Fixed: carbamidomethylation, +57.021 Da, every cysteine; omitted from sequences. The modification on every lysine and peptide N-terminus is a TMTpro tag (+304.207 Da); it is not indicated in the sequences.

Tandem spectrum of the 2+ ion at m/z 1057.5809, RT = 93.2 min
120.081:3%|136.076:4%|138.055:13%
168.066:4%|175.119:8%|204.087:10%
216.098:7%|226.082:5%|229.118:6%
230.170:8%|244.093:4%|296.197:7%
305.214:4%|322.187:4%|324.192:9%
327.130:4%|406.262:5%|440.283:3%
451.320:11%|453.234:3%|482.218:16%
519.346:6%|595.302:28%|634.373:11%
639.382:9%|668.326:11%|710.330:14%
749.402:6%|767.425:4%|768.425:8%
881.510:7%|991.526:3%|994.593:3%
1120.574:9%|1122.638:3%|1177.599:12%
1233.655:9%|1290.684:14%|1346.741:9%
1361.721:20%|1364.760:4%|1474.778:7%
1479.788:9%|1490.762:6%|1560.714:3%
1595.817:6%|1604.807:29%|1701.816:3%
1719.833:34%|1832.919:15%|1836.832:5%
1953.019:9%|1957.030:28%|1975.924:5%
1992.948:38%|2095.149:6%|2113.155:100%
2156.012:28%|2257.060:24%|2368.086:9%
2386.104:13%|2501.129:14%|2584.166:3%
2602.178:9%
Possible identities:
1) TLN[+0.9840]DELEIIEGMK	90%
Modifications: deamidation on N3
Monoisotopic mass: 2113.1474 Da
Precursor mass error: -0.1 ppm
Intensity explained: 14%
Observed mass: 2113.147 Da
Fragment ions: y1+ at 451.320 | y3+ at 639.382 | y4+ at 768.425 | y5+ at 881.510 | y6+ at 994.593 | y11+ at 1595.817 | b1+ at 406.262 | b2+ at 519.346 | b3+ at 634.373 | b4+ at 749.402 | b6+ at 991.526 | b7+ at 1120.574 | b8+ at 1233.655 | b9+ at 1346.741 | whole tag at 305.214

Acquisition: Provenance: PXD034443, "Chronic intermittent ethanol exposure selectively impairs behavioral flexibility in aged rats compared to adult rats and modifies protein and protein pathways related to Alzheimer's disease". Species of origin: Rattus norvegicus. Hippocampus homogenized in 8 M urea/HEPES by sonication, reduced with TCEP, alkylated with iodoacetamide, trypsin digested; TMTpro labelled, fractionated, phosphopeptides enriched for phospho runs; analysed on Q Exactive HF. Experimental condition: material: hippocampus; time: young adult (8 weeks old at start); tmt mix: ethanol gavage and water gavage rats; fraction: 16. Protease used: trypsin. The experiment used Q Exactive HF as its mass spectrometer.